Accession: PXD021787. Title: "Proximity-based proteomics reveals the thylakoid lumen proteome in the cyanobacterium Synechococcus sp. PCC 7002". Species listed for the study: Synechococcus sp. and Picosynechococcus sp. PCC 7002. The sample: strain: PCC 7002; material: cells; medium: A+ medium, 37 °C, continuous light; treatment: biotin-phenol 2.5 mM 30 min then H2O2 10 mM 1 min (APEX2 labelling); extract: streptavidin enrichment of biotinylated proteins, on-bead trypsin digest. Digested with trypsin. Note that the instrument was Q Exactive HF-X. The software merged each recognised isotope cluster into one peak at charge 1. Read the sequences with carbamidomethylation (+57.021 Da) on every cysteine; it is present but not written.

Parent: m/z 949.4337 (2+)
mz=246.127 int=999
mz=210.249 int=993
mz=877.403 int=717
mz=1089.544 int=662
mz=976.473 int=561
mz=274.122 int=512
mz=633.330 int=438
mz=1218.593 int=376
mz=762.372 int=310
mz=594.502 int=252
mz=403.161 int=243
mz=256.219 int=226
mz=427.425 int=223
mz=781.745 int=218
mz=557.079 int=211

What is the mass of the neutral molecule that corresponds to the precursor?
1896.853 Da, from (m/z − 1.00728) × 2.

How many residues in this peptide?
17 residues in total.

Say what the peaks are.
633.33  y7
762.37  y8
877.40  y9
976.47  y10
1089.54  y11
1218.59  y12
274.12  b2
403.16  b3
246.13  a2

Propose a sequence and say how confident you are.
CIENYELVDEGGSGTVR, probability 0.99

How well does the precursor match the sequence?
A theoretical m/z of 949.4335 puts the error at +0.3 ppm.

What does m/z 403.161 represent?
That's b3 at m/z 403.161, in other words the first 3 residues (CIE), charge 1+.

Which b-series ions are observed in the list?
b2 and b3.